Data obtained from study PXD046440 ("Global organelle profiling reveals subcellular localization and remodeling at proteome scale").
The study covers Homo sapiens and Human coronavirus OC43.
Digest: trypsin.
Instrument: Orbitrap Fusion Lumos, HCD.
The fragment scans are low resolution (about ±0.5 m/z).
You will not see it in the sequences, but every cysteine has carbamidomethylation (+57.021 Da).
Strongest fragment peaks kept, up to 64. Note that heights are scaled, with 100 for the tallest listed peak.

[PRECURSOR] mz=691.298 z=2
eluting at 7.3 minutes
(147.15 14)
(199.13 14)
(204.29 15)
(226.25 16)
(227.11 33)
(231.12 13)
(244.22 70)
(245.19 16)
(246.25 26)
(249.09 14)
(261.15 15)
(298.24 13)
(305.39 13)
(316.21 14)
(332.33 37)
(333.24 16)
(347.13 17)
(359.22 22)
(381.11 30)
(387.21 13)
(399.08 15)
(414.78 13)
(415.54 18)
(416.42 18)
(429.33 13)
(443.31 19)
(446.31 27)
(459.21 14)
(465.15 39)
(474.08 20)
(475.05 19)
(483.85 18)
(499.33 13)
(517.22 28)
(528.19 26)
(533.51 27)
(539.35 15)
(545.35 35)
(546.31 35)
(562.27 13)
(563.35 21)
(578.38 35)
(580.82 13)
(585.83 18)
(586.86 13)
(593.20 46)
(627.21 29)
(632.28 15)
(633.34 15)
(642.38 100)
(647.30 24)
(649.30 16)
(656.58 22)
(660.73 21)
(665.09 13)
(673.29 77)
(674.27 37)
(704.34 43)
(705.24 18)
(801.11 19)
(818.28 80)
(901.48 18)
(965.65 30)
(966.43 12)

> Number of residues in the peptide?
Residue count: 13.

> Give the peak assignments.
147.15 is y1 +K, 244.22 is y2 +P, 459.21 is y4 +SQ, 546.31 is y5 +S, 647.30 is y6 +T, 704.34 is y7 +G, 316.21 is b3 +EDA, 226.25 is y2-H2O, 227.11 is b2-H2O, 399.08 is b4-H2O, 818.28 is y8 or b8-H2O, 705.24 is y7 isotope

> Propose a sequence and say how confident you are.
EDATM[Oxidation]NGTSSQPK
Confidence: 99%

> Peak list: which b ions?
b3.

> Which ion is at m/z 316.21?
The identity of the m/z 316.21 peak is b3: the first 3 residues (EDA), charge 1+.

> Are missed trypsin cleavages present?
There are none.